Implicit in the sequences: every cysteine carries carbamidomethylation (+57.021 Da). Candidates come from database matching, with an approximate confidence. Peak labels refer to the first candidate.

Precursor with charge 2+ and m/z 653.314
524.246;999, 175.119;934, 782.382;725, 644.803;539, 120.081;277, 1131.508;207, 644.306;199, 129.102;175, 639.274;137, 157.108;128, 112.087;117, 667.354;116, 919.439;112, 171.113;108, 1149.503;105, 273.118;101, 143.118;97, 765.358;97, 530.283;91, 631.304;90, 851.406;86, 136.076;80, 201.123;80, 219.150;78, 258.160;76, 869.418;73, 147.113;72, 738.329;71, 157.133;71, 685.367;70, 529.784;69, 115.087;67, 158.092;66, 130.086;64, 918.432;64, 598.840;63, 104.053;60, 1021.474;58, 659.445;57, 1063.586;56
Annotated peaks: 175.119 [y1 +R], 524.246 [y4 +SFD], 639.274 [y5 +N(+0.98)], 667.354 [b5], 782.382 [b6 +N(+0.98)], 869.418 [b7 +S], 1131.508 [b9 +FD], 157.108 [y1-H2O], 158.092 [y1-NH3], 273.118 [y2-NH3], 765.358 [b6-NH3], 851.406 [b7-H2O], 644.306 [precursor-H2O^2], 644.803 [precursor-NH3^2], 201.123 [int TV], 112.087 [imm R-NH3], 120.081 [imm F], 136.076 [imm Y]
Putative IDs:
1) RYTVFN(+0.98)SFDR 99%
Modifications: deamidation on N6 | Chemical formula: C59H84N16O18 | Calculated monoisotopic mass: 1304.6150 Da | Explained intensity: 74% | Bonds covered: 4 of 9 | Neutral mass: 1304.613 Da

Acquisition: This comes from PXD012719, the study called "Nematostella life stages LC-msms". organism=Nematostella vectensis. Proteins were proteolysed with trypsin. Acquisition details: instrument Q Exactive, fragmentation HCD.